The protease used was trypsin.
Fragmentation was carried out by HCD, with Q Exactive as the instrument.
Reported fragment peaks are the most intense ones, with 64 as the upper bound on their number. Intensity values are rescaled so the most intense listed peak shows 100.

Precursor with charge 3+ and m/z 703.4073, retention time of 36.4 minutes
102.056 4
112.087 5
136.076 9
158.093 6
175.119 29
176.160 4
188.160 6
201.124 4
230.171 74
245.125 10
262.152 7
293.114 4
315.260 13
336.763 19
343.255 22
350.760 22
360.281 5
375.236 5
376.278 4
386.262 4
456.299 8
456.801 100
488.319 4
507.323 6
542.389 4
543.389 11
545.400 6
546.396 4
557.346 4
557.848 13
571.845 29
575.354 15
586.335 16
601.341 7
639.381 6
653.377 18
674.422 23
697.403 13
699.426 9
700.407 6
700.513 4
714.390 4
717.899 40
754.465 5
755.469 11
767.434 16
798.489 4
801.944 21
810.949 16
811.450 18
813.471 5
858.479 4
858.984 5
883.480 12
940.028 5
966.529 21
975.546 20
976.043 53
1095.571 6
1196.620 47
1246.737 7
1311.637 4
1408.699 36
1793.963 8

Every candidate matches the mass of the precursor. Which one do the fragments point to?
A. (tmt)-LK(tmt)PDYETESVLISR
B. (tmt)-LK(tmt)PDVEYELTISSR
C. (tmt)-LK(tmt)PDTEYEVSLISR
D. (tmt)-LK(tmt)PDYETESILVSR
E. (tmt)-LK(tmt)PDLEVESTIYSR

C, that is, (tmt)-LK(tmt)PDTEYEVSLISR. Matched b and y ions stand at 16 for A, 10 for B, 22 for C, 13 for D and 10 for E.

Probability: 99%
Annotated peaks:
- 175.12: y1 +R
- 262.15: y2 +S
- 375.24: y3 +I
- 488.32: y4 +L
- 575.35: y5 +S
- 674.42: y6 +V
- 966.53: y8 +YE
- 1095.57: y9 +E
- 1196.62: y10 +T
- 1311.64: y11 +D
- 1408.70: y12 +P
- 883.48: y13++ +K(tmt)
- 343.26: b1 +(tmt)-L
- 700.51: b2 +K(tmt)
- 350.76: b2++
- 456.80: b4++ +PD
- 507.32: b5++ +T
- 571.85: b6++ +E
- 653.38: b7++ +Y
- 717.90: b8++ +E
- 767.43: b9++ +V
- 810.95: b10++ +S
- 158.09: y1-NH3
- 245.13: y2-NH3
- 557.35: y5-H2O
- 801.94: b10-H2O++
- 858.48: b11-H2O++
- 858.98: b11-NH3++
- 315.26: a1
- 697.40: p-H2O+++
- 201.12: internal-SL
- 293.11: internal-EY
- 102.06: E immonium
- 112.09: R-NH3 immonium
- 136.08: Y immonium
- 230.17: intact tag
- 811.45: b10++ M+1